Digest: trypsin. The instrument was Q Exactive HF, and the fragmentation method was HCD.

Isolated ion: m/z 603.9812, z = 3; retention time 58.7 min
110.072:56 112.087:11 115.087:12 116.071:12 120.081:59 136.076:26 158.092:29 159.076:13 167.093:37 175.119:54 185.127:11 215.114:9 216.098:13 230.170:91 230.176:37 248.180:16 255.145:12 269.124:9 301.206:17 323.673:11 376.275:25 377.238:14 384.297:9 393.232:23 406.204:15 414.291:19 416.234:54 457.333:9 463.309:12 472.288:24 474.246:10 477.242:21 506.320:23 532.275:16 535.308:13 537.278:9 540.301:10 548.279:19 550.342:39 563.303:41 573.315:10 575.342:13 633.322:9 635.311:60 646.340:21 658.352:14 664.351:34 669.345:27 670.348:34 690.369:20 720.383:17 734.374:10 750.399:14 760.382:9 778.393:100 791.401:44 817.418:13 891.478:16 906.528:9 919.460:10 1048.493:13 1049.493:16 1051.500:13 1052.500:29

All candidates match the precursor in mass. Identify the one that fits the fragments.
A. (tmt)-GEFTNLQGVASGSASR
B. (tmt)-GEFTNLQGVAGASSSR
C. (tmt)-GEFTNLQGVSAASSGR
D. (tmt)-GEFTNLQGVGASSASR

C. The counts of b and y ions that match are 11 for A, 10 for B, 13 for C and 10 for D.

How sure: 0.99
Assigned peaks:
  112.087 Imm-R-NH3
  120.081 Imm-F
  158.092 y1-NH3
  159.076 internal SA
  175.119 y1
  215.114 y2-NH3
  216.098 internal TN
  230.170 intact tag
  406.204 y4
  416.234 b2
  477.242 y5
  535.308 a3
  548.279 y6
  563.303 b3
  635.311 y7
  646.340 b4-H2O
  664.351 b4
  734.374 y8
  750.399 a5
  760.382 b5-H2O
  778.393 b5
  791.401 y9
  891.478 b6
  919.460 y10